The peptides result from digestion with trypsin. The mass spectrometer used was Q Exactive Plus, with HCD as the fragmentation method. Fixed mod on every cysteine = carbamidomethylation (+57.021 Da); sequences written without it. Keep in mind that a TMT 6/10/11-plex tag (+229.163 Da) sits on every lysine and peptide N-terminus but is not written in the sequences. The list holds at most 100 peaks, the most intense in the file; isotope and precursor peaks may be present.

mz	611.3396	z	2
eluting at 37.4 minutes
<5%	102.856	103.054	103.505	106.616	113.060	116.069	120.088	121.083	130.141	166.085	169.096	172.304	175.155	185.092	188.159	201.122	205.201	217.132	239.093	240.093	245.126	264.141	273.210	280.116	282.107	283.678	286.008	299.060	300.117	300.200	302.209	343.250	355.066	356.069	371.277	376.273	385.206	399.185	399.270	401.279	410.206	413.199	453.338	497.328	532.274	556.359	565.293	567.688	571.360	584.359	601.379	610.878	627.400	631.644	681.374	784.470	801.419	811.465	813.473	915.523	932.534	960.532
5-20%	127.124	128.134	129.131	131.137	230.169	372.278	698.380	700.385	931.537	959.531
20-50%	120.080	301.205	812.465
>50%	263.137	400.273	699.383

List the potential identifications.
AVPSDLFPF
Estimated confidence: 0.99
Also possible: none in contention

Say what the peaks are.
263.137 = y2+, 699.383 = b5+, 400.273 = b2+, 812.465 = b6+, 120.080 = F immonium, 301.205 = b1+, 372.278 = a2+, 959.531 = b7+, 931.537 = a7+, 131.137 = reporter, 129.131 = reporter, 230.169 = whole tag, 700.385 = b5+ 13C, 128.134 = reporter, 127.124 = reporter, 300.117 = int PSD, 130.141 = reporter, 264.141 = y2+ 13C, 273.210 = a1+, 784.470 = a6+, 813.473 = b6+ 13C, 166.085 = y1+, 413.199 = int PSDL, 401.279 = b2+ 13C, 584.359 = b4+, 282.107 = int PSD-H2O, 410.206 = y3+, 681.374 = b5-H2O+, 245.126 = y2-H2O+, 960.532 = b7+ 13C, 932.534 = a7+ 13C, 497.328 = b3+, 399.185 = int VPSD, 121.083 = F immonium 13C, 302.209 = b1+ 13C, 556.359 = a4+, 185.092 = int PS